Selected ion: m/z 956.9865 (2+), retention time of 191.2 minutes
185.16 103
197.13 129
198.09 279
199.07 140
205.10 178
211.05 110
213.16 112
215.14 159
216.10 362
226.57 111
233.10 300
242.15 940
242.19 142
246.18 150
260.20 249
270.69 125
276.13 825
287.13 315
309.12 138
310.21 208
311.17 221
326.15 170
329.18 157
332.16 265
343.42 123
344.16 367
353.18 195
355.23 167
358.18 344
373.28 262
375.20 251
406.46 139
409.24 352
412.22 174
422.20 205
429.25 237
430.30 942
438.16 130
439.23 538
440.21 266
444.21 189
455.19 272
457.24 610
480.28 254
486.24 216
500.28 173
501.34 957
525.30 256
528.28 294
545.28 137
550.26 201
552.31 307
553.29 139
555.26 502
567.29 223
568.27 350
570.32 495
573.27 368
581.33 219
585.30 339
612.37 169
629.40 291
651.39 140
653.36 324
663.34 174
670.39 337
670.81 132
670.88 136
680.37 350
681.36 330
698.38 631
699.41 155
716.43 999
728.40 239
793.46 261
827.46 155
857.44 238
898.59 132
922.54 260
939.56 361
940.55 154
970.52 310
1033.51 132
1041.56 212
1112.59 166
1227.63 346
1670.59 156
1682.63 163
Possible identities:
1. (pyro)-QVFQSLDAALEFTAYVK, 99%
Calculated monoisotopic mass: 1911.9618 Da; Mass error: -1.8 ppm; Intensity explained: 16%; Bonds covered: 13 of 16; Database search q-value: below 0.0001; From protein: Probable nicotinate-nucleotide pyrophosphorylase [carboxylating] (nadC, Q8KB55); Position in protein: 70-86; Taxon: Chlorobaculum tepidum
Ion assignments:
m/z 555.26: b5-H2O
m/z 573.27: b5
m/z 409.24: y3
m/z 1227.63: y11
m/z 358.18: b3
m/z 970.52: y8
m/z 480.28: y4
m/z 728.40: y6
m/z 857.44: y7
m/z 581.33: y5
m/z 486.24: b4
m/z 1041.56: y9
m/z 1112.59: y10
m/z 246.18: y2

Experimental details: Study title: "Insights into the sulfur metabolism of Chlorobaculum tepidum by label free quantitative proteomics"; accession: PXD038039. The sample derives from Chlorobaculum tepidum TLS. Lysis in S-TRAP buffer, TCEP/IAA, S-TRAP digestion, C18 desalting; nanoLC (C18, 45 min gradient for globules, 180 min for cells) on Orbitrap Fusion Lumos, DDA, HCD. Protease: trypsin. Frag. method: HCD.